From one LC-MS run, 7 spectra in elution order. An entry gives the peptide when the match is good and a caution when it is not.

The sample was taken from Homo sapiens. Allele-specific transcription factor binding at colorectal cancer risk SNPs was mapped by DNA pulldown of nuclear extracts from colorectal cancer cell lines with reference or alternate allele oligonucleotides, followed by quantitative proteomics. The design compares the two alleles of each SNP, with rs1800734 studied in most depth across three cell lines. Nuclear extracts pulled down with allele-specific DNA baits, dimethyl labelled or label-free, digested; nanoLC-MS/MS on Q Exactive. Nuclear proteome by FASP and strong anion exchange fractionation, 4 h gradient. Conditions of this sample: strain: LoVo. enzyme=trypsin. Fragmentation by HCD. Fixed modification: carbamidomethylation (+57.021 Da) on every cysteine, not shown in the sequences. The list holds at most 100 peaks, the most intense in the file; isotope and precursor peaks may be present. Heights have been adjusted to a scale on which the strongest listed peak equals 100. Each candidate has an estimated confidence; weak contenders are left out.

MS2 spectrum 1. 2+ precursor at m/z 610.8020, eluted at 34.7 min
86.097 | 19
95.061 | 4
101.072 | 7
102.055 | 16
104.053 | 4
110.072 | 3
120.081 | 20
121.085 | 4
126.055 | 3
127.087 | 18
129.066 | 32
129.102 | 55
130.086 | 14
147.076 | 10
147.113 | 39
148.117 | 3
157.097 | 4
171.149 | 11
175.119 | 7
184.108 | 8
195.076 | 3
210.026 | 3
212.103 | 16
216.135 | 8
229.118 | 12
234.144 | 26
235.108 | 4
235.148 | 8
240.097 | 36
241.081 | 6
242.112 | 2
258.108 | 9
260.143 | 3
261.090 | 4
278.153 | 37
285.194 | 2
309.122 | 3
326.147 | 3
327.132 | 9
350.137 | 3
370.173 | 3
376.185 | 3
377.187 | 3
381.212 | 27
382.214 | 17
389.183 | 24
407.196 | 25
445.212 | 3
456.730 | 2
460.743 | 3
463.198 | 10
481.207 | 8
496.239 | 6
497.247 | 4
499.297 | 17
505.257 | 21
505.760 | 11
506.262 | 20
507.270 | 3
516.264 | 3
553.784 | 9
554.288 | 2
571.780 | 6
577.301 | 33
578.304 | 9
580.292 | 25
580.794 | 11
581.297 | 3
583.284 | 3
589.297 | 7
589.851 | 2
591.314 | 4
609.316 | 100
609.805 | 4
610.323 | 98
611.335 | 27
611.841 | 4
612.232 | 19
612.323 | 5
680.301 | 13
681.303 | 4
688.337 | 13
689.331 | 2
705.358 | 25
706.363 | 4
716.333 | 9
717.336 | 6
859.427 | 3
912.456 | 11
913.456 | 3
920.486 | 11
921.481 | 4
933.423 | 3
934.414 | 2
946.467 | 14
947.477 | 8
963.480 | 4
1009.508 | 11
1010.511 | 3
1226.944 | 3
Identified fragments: 147.113: y1 | 278.153: y2 | 407.196: y3 | 577.301: y5 | 705.358: y6 | 258.108: b2 | 129.102: y1-H2O | 130.086: y1-NH3 | 260.143: y2-H2O | 389.183: y3-H2O | 688.337: y6-NH3 | 859.427: y7-NH3 | 946.467: y8-NH3 | 240.097: b2-H2O | 241.081: b2-NH3 | 327.132: b3-H2O | 102.055: a1 | 101.072: immonium Q | 104.053: immonium M | 148.117: y1 isotope | 578.304: y5 isotope | 706.363: y6 isotope | 947.477: y8-NH3 isotope
Candidate: EQSK(carb)QAVEMK
Probability correct: 99%
Formula: C49H85N15O19S; Precursor mass error: +2.3 ppm; Intensity explained: 33%; Taxon: Homo sapiens; Precursor neutral mass: 1219.589 Da

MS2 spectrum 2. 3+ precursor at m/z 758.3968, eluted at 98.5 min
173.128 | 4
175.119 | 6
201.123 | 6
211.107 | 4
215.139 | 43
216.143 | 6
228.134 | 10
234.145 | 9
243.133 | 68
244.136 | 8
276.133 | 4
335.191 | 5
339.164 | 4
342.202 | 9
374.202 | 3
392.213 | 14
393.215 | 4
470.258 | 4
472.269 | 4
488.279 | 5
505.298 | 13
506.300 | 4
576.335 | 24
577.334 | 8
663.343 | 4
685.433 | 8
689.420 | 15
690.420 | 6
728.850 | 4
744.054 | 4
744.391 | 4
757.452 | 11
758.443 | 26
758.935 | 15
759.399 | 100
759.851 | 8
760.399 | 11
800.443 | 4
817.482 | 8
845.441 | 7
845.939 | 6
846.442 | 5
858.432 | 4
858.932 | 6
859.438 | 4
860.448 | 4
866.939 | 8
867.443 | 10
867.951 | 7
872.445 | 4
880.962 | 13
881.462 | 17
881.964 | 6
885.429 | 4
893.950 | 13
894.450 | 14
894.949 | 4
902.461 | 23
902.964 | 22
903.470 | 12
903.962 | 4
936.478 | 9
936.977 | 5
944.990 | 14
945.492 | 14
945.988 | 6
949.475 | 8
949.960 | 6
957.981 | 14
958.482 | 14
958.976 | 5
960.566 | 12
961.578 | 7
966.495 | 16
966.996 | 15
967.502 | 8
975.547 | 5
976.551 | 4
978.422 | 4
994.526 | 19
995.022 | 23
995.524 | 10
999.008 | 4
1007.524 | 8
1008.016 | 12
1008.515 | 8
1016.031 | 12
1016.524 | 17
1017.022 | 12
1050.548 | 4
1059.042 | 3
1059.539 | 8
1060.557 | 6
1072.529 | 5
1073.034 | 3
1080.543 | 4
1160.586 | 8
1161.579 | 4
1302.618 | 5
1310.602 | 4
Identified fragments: 234.145: y2 | 335.191: y3 | 392.213: y4 | 505.298: y5 | 576.335: y6 | 689.420: y7 | 817.482: y8 | 866.939: y15^2+ | 902.461: y16^2+ | 966.495: y17^2+ | 1016.031: y18^2+ | 1080.543: y19^2+ | 243.133: b2 | 342.202: b3 | 470.258: b4 | 728.850: b12^2+ | 374.202: y4-H2O | 488.279: y5-NH3 | 800.443: y8-NH3 | 858.432: y15-NH3^2+ | 893.950: y16-NH3^2+ | 957.981: y17-NH3^2+ | 1007.524: y18-NH3^2+ | 215.139: a2 | 228.134: int. VQ | 216.143: a2 isotope | 244.136: b2 isotope | 393.215: y4 isotope | 506.300: y5 isotope | 577.334: y6 isotope | 690.420: y7 isotope | 858.932: y15-NH3^2+ isotope | 859.438: y15-NH3^2+ 2nd isotope | 867.443: y15^2+ isotope | 867.951: y15^2+ 2nd isotope | 894.450: y16-NH3^2+ isotope | 894.949: y16-NH3^2+ 2nd isotope | 902.964: y16^2+ isotope | 903.470: y16^2+ 2nd isotope | 958.482: y17-NH3^2+ isotope | 958.976: y17-NH3^2+ 2nd isotope | 966.996: y17^2+ isotope | 967.502: y17^2+ 2nd isotope | 1016.524: y18^2+ isotope | 1017.022: y18^2+ 2nd isotope
Candidate: LEVQATDREENK(carb)QIALGTSK
Probability correct: 95%
Formula: C94H161N29O36; Precursor mass error: +1.2 ppm; Intensity explained: 51%; Taxon: Homo sapiens; Precursor neutral mass: 2272.169 Da

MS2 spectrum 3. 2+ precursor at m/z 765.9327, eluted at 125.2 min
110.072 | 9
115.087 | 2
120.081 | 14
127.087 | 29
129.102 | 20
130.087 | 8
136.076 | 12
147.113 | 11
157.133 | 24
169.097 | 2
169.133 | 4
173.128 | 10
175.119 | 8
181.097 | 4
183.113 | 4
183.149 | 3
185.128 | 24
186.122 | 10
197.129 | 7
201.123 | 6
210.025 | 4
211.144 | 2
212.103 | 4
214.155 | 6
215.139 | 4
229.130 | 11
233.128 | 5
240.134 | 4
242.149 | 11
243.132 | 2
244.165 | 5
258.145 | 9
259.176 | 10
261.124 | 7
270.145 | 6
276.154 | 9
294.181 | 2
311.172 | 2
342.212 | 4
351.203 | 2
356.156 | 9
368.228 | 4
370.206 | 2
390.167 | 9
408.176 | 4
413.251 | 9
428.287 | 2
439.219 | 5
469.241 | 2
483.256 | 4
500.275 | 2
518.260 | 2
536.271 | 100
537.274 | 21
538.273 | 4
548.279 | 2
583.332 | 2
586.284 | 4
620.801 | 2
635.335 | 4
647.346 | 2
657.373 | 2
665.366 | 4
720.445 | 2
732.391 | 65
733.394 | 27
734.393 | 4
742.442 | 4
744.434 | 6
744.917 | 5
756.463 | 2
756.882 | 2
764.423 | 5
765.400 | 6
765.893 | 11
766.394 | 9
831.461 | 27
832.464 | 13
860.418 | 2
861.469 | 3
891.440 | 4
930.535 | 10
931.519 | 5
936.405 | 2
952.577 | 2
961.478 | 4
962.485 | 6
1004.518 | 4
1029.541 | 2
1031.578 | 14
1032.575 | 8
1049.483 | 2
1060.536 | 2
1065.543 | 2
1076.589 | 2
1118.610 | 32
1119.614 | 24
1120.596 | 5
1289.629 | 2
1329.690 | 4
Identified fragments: 147.113: y1 | 276.154: y2 | 439.219: y3 | 536.271: y4 | 635.335: y5 | 732.391: y6 | 831.461: y7 | 930.535: y8 | 1031.578: y9 | 1118.610: y10 | 185.128: b2 | 242.149: b3 | 413.251: b4 | 129.102: y1-H2O | 130.087: y1-NH3 | 258.145: y2-H2O | 518.260: y4-H2O | 1329.690: y12-NH3 | 483.256: b5-NH3 | 157.133: a2 | 214.155: a3 | 169.133: int. VP-CO | 173.128: int. TV-CO | 183.113: int. TV-H2O | 197.129: int. VP | 201.123: int. TV | 229.130: int. GK(carb) | 233.128: int. PY-CO | 261.124: int. PY | 294.181: int. PVP | 342.212: int. LGK(carb) | 390.167: int. PYE | 586.284: int. PVPYE | 136.076: immonium Y | 537.274: y4 isotope | 538.273: y4 2nd isotope | 733.394: y6 isotope | 734.393: y6 2nd isotope | 832.464: y7 isotope | 1032.575: y9 isotope | 1119.614: y10 isotope
Candidate: ALGK(carb)STVVPVPYEK
Probability correct: 80%
Lower-ranked matches: (carb)-ALGKSTVVPVPYEK (15%)
The fragments leave the site open.
Taxon: Homo sapiens; Precursor neutral mass: 1529.851 Da

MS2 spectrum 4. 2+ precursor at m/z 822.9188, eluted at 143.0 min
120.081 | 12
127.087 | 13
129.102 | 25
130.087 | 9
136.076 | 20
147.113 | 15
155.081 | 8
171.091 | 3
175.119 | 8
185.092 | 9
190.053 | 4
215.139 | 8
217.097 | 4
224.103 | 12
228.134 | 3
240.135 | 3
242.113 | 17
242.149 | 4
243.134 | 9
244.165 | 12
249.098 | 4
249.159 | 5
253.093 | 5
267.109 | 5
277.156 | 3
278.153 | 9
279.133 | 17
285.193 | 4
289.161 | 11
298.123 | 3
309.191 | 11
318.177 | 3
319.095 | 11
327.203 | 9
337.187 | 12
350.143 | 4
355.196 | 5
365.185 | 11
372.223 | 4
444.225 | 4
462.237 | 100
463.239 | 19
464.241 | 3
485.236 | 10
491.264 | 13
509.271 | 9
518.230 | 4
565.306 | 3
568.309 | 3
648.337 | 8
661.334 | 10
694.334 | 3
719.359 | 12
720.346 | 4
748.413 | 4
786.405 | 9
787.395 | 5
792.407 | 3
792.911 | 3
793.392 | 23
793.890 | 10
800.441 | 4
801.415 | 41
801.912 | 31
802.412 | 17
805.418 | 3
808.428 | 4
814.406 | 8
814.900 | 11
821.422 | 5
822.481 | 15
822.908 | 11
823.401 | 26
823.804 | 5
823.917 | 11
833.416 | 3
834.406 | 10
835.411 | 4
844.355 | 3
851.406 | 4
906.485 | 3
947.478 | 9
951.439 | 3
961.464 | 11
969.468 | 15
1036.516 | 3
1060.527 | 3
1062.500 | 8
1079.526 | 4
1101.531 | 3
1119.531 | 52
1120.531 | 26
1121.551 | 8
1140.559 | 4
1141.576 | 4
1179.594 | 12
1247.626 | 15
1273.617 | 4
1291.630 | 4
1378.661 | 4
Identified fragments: 147.113: y1 | 278.153: y2 | 365.185: y3 | 462.237: y4 | 648.337: y6 | 834.406: y8 | 947.478: y9 | 1119.531: y11 | 155.081: b2 | 242.113: b3 | 355.196: b4 | 129.102: y1-H2O | 130.087: y1-NH3 | 444.225: y4-H2O | 1101.531: y11-H2O | 1273.617: y12-NH3 | 224.103: b3-H2O | 337.187: b4-H2O | 509.271: b5-NH3 | 565.306: b6-H2O | 127.087: a2 | 327.203: a4 | 814.406: prec-NH3^2+ | 372.223: int. SLK(carb) | 463.239: y4 isotope | 464.241: y4 2nd isotope | 835.411: y8 isotope | 1120.531: y11 isotope
Candidate: GPSLK(carb)GDLDASVPSMK
Probability correct: 90%
Lower-ranked matches: (carb)-GPSLKGDLDASVPSMK (5%)
The fragments leave the site open.
Formula: C69H117N19O25S; Precursor mass error: +2.5 ppm; Intensity explained: 41%; Taxon: Homo sapiens; Precursor neutral mass: 1643.823 Da

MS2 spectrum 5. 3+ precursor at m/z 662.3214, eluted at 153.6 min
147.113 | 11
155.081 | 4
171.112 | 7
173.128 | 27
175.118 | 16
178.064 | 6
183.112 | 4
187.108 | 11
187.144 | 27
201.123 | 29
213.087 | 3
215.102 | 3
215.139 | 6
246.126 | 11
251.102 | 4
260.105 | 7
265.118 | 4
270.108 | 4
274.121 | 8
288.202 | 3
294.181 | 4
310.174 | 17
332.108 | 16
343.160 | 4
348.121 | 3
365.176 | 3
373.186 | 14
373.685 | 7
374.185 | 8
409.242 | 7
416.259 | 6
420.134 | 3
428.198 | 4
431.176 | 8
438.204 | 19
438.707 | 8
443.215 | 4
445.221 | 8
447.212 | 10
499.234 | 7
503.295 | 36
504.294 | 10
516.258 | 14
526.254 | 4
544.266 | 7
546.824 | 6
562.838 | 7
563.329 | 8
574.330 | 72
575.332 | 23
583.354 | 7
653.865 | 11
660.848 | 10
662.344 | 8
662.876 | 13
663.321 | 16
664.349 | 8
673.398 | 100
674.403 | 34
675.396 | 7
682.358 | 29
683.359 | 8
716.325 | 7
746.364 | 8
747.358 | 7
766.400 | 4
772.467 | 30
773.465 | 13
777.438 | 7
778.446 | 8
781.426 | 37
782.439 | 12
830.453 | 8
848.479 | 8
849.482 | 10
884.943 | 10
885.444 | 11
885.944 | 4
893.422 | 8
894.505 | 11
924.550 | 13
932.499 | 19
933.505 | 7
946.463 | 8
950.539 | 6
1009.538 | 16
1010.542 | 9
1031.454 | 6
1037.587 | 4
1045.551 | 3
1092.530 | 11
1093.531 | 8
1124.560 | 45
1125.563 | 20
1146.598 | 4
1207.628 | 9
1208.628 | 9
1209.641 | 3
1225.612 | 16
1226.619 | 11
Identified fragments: 175.118: y1 | 288.202: y2 | 416.259: y3 | 503.295: y4 | 574.330: y5 | 673.398: y6 | 772.467: y7 | 932.499: y8 | 1092.530: y9 | 445.221: b3 | 516.258: b4 | 893.422: b7 | 447.212: b7^2+ | 428.198: b3-NH3 | 499.234: b4-NH3 | 746.364: b6-H2O | 438.204: b7-H2O^2+ | 420.134: int. CCV | 438.707: b7-H2O^2+ isotope | 504.294: y4 isotope | 575.332: y5 isotope | 674.403: y6 isotope | 773.465: y7 isotope | 933.505: y8 isotope | 1093.531: y9 isotope
Candidate: (carb)-CIKAFTECCVVASQLR
Probability correct: 98%
Formula: C82H137N25O26S3; Precursor mass error: +4.8 ppm; Intensity explained: 39%; Taxon: Homo sapiens; Precursor neutral mass: 1983.942 Da

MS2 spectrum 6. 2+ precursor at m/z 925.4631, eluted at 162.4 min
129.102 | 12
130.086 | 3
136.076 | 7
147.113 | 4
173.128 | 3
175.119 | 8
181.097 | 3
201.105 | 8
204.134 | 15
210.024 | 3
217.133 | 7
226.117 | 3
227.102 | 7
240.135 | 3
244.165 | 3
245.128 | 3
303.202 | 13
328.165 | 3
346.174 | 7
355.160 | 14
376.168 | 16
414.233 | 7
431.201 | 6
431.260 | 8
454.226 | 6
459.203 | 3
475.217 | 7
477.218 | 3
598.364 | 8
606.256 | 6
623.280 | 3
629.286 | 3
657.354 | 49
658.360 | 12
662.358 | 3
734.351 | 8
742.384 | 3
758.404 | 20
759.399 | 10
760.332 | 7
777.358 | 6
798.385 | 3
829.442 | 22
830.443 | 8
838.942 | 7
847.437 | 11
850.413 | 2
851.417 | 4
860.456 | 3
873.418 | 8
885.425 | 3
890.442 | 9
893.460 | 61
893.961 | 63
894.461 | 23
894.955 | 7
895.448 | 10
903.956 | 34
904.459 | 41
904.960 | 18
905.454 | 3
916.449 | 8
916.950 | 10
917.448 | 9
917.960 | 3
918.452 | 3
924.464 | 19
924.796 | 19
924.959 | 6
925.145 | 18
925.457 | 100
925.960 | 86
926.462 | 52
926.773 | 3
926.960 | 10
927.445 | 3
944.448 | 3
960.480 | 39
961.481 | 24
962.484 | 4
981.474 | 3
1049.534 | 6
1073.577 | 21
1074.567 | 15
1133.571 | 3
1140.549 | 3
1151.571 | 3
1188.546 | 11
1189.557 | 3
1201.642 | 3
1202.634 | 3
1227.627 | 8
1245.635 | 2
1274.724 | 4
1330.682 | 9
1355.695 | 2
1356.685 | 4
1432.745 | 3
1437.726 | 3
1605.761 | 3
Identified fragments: 147.113: y1 | 204.134: y2 | 303.202: y3 | 431.260: y4 | 657.354: y6 | 758.404: y7 | 829.442: y8 | 960.480: y9 | 376.168: b3 | 477.218: b4 | 606.256: b5 | 777.358: b6 | 890.442: b7 | 129.102: y1-H2O | 130.086: y1-NH3 | 414.233: y4-NH3 | 1227.627: y11-NH3 | 1355.695: y12-H2O | 1356.685: y12-NH3 | 459.203: b4-H2O | 760.332: b6-NH3 | 873.418: b7-NH3 | 201.105: a2 | 916.449: prec-H2O^2+ | 925.457: prec^2+ | 217.133: int. PF-CO | 227.102: int. PE | 245.128: int. PF | 328.165: int. PFT-H2O | 346.174: int. PFT | 355.160: int. PEQ | 454.226: int. PEQV | 475.217: int. PFTE | 759.399: int. PFTEK(carb)I | 658.360: y6 isotope | 830.443: y8 isotope | 916.950: prec-H2O^2+ isotope | 917.448: prec-H2O^2+ 2nd isotope | 925.960: prec^2+ isotope | 926.462: prec^2+ 2nd isotope | 926.960: prec^2+ 3rd isotope | 961.481: y9 isotope | 962.484: y9 2nd isotope
Candidate: MPFTEK(carb)IMATPEQVGK
Probability correct: 99%
Formula: C81H132N20O25S2; Precursor mass error: +0.1 ppm; Intensity explained: 55%; Taxon: Homo sapiens; Precursor neutral mass: 1848.912 Da

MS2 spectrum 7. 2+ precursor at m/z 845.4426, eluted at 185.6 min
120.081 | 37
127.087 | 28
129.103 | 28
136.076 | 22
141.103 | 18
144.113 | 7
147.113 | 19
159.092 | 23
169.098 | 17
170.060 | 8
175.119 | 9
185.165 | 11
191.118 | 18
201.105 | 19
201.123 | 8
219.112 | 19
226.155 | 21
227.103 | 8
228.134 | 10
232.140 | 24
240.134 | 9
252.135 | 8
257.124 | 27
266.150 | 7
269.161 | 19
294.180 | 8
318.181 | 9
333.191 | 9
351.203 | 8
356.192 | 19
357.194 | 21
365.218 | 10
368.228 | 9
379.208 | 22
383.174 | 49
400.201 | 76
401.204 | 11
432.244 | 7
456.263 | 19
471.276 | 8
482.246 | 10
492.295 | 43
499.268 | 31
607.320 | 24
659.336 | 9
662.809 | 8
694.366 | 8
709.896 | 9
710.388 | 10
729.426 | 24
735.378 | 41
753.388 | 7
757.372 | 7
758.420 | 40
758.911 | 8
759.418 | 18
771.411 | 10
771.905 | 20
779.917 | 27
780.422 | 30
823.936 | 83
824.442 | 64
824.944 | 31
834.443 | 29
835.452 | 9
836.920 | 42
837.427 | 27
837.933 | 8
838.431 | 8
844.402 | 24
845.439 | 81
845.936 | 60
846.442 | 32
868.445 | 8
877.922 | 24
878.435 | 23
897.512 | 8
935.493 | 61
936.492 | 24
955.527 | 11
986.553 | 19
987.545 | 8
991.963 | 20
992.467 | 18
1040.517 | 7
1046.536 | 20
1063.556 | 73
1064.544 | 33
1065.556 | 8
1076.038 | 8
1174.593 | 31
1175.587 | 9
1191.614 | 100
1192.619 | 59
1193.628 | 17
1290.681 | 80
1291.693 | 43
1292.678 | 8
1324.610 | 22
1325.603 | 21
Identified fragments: 175.119: y1 | 232.140: y2 | 379.208: y3 | 492.295: y4 | 607.320: y5 | 735.378: y6 | 834.443: y7 | 935.493: y8 | 1063.556: y9 | 1191.614: y10 | 1290.681: y11 | 709.896: y12^2+ | 758.420: y13^2+ | 400.201: b3 | 499.268: b4 | 1046.536: y9-NH3 | 1174.593: y10-NH3 | 383.174: b3-NH3 | 482.246: b4-NH3 | 471.276: a4 | 836.920: prec-NH3^2+ | 845.439: prec^2+ | 201.123: int. TV | 226.155: int. PK | 228.134: int. VQ | 257.124: int. QQ | 318.181: int. LFG | 356.192: int. VQQ | 120.081: immonium F | 401.204: b3 isotope | 835.452: y7 isotope | 837.427: prec-NH3^2+ isotope | 837.933: prec-NH3^2+ 2nd isotope | 838.431: prec-NH3^2+ 3rd isotope | 845.936: prec^2+ isotope | 846.442: prec^2+ 2nd isotope | 936.492: y8 isotope | 1175.587: y10-NH3 isotope | 1192.619: y10 isotope | 1193.628: y10 2nd isotope | 1291.693: y11 isotope
Candidate: (carb)-MPKVQQTVQDLFGR
Probability correct: 99%
Formula: C73H120N22O22S; Precursor mass error: +2.3 ppm; Intensity explained: 57%; Taxon: Homo sapiens; Precursor neutral mass: 1688.871 Da